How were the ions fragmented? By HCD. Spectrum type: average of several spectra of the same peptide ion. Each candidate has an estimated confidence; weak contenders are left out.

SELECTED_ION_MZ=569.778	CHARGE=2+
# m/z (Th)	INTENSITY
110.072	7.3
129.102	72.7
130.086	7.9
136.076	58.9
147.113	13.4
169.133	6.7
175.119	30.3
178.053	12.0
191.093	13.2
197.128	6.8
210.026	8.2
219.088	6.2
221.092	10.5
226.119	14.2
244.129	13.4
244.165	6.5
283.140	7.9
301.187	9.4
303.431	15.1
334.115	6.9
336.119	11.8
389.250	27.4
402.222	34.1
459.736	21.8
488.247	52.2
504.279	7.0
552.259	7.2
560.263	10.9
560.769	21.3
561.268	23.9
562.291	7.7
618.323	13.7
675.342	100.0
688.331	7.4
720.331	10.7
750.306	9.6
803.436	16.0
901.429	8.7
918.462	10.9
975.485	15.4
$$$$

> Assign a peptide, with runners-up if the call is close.
1) YGDKGNDTLR (confidence 0.99)

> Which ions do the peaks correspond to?
imm(Y) (136.076); y1 (175.119); b2 (221.092); int. DK (244.129); b3 (336.119); y3 (389.250); y7(2+) (402.222); y8(2+) (459.736); y9(2+) (488.247); y4 (504.279); prec-H2O(2+) (560.769); prec-NH3(2+) (561.268); y5 (618.323); y6 (675.342); b7 (750.306); y7 (803.436); y8 (918.462); y9 (975.485)

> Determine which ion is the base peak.
Assignment for m/z 675.342: y6, i.e. the last 6 residues (GNDTLR), charge 1+.